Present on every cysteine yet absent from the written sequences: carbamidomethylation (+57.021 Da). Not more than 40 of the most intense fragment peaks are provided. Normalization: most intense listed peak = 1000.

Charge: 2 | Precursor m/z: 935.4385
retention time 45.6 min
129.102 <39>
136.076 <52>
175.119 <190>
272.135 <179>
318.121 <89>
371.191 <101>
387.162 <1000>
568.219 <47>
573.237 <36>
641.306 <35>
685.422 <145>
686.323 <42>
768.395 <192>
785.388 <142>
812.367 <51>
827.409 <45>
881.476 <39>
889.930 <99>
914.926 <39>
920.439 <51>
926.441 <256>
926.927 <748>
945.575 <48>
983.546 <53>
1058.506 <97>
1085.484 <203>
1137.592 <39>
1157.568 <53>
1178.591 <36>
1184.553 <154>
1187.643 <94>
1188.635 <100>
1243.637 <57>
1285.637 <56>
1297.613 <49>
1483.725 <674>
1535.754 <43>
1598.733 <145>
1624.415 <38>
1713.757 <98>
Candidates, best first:
1) RDDWLVSWVQSYCR (99%)
Elemental formula: C83H120N24O24S
Precursor mass error: -0.2 ppm
Bond coverage: 11 of 13
Identified fragments: 136.076 [immonium Y] | 175.119 [y1] | 272.135 [b2] | 318.121 [y2-NH3] | 387.162 [b3] | 568.219 [y4-NH3] | 573.237 [b4] | 686.323 [b5] | 785.388 [b6] | 812.367 [y6] | 926.441 [p-H2O(2+)] | 926.927 [p-NH3(2+)] | 1058.506 [b8] | 1085.484 [y8] | 1157.568 [b9] | 1184.553 [y9] | 1285.637 [b10] | 1297.613 [y10] | 1483.725 [y11] | 1535.754 [b12] | 1598.733 [y12] | 1713.757 [y13]

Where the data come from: The analysed material came from Homo sapiens. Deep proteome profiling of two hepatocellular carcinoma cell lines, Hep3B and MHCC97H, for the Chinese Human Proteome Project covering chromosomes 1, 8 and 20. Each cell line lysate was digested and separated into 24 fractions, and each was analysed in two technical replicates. Experimental condition: run type: fraction series; strain: Hep3B; material: cells; health: hepatocellular carcinoma; method: Q Exactive, data-dependent LC-MS/MS; fraction: fraction 17. The spectra were recorded with HCD fragmentation.